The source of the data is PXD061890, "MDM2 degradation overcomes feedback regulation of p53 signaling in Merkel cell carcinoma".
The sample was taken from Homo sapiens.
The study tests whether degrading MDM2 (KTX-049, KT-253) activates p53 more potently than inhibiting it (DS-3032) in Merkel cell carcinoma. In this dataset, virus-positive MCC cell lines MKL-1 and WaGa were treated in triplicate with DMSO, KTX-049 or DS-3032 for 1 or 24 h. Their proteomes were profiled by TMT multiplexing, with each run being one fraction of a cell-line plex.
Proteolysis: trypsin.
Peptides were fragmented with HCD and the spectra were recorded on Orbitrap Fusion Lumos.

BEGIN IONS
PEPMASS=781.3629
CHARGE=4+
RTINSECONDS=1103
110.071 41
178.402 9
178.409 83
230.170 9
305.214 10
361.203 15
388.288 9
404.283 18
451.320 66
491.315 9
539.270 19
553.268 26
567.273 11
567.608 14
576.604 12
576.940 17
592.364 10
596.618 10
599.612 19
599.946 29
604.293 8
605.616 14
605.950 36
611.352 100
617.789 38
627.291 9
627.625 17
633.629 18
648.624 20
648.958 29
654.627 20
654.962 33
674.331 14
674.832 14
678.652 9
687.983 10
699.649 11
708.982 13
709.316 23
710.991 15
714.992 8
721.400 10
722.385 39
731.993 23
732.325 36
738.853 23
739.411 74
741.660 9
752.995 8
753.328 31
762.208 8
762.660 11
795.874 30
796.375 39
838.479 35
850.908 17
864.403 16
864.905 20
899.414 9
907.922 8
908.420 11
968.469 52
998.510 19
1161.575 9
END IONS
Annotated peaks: 110.071 -> imm(H); 305.214 -> tag ion; 404.283 -> b1; 451.320 -> y1; 491.315 -> b2; 553.268 -> b7²⁺; 576.604 -> b12³⁺; 576.940 -> b12³⁺ 13C; 592.364 -> b3; 605.616 -> b13³⁺; 611.352 -> y2; 617.789 -> b8²⁺; 654.627 -> b14³⁺; 654.962 -> b14³⁺ 13C; 674.331 -> b9²⁺; 674.832 -> b9²⁺ 13C; 708.982 -> b15³⁺; 709.316 -> b15³⁺ 13C; 721.400 -> y3-H2O; 722.385 -> y3-NH3; 738.853 -> b10²⁺; 739.411 -> y3; 795.874 -> b11²⁺; 796.375 -> b11²⁺ 13C; 838.479 -> y4; 864.403 -> b12²⁺; 864.905 -> b12²⁺ 13C; 899.414 -> b13-NH3²⁺; 907.922 -> b13²⁺; 908.420 -> b13²⁺ 13C; 968.469 -> b6; 998.510 -> y5; 1161.575 -> y6
Shortlist:
- [TMTpro]-VSTC[Carbamidomethyl]TDHELENHSM[Oxidation]YC[Carbamidomethyl]VQC[Carbamidomethyl]K[TMTpro]: 99%
Elemental formula: C116[13C]14H206N32[15N]4O44S4; Calculated mass: 3121.4223 Da; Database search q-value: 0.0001; Protein match: E3 ubiquitin-protein ligase TRIM9 (TRIM9, Q9C026); Position in protein: 226-245; Organism: Homo sapiens; Precursor neutral mass: 3121.422 Da